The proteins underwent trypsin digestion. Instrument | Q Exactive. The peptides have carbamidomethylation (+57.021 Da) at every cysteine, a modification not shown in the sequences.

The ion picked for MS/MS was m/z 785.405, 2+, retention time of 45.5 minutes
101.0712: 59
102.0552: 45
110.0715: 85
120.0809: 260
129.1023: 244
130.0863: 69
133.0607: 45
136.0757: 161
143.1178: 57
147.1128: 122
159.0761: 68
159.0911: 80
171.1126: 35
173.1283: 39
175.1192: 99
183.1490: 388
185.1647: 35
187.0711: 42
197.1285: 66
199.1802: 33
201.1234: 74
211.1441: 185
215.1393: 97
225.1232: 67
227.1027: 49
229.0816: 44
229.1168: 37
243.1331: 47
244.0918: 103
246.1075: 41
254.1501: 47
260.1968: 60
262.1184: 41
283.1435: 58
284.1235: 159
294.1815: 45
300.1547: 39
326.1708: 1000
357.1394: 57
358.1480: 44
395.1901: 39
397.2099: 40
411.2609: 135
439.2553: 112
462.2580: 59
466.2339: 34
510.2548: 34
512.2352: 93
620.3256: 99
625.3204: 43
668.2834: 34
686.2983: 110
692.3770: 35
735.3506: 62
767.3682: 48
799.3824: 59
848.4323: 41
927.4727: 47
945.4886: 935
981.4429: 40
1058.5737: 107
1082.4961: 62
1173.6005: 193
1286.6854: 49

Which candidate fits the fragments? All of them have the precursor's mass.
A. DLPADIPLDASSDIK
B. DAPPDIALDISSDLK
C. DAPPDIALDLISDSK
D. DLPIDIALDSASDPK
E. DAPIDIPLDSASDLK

(E)

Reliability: 0.99
Annotated peaks: 147.11 y(1) +K; 260.20 y(2) +L; 462.26 y(4) +SD; 620.33 y(6) +SA; 735.35 y(7) +D; 848.43 y(8) +L; 945.49 y(9) +P; 1058.57 y(10) +I; 1173.60 y(11) +D; 1286.69 y(12) +I; 692.38 y(13)++ +P; 187.07 b(2) +DA; 284.12 b(3) +P; 397.21 b(4) +I; 512.24 b(5) +D; 625.32 b(6) +I; 129.10 y(1)-H2O; 130.09 y(1)-NH3; 927.47 y(9)-H2O; 159.08 a(2); 246.11 int(SAS); 326.17 int(PID); 439.26 int(PIDI)